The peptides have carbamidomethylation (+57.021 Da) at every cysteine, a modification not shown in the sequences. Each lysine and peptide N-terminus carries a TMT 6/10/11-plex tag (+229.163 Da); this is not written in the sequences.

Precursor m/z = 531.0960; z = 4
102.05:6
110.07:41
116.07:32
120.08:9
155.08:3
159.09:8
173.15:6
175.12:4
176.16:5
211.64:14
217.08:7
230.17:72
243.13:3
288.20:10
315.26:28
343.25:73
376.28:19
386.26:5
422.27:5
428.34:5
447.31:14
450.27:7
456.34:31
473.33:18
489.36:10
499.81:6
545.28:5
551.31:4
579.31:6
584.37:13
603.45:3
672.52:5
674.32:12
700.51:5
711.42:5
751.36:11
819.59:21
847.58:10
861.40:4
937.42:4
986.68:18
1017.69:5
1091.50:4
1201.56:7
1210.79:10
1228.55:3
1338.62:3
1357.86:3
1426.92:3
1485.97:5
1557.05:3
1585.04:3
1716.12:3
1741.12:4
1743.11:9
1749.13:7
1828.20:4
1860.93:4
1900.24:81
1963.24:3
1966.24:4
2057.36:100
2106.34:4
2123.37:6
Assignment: IKFPTM(ox)KVPK (confidence 0.98)
PTMs: oxidation on M6
Molecular formula: C89[13C]16H177N17[15N]4O21S
Calculated mass: 2120.3567 Da
Precursor mass error: -0.8 ppm
Share of listed intensity explained: 33%
Bonds covered: 5 of 9
Protein match: Neuroblast differentiation-associated protein AHNAK (AHNAK, Q09666)
Precursor neutral mass: 2120.355 Da
Residues the ladder does not order: P4-V8
Annotated peaks:
mz,ion
376.28,y_1
473.33,y_2
343.25,b_1
700.51,b_2
847.58,b_3
1210.79,y_7-CH4SO
1357.86,y_8-CH4SO
1485.97,b_7-CH4SO
1585.04,b_8-CH4SO
315.26,a_1
672.52,a_2
819.59,a_3
120.08,imm(F)
230.17,tag ion

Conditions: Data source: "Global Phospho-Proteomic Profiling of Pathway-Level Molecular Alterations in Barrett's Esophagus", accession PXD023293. This one is from Homo sapiens. Experimental condition: material: esophageal biopsy; multiplexed: Barrett's esophagus, paired adjacent normal and non-Barrett's control biopsies. Proteolysis was carried out with trypsin. The experiment used Q Exactive HF-X as its mass spectrometer. Peaks come from MaxQuant's processed lists, in which most multiply charged fragments are given as 1+.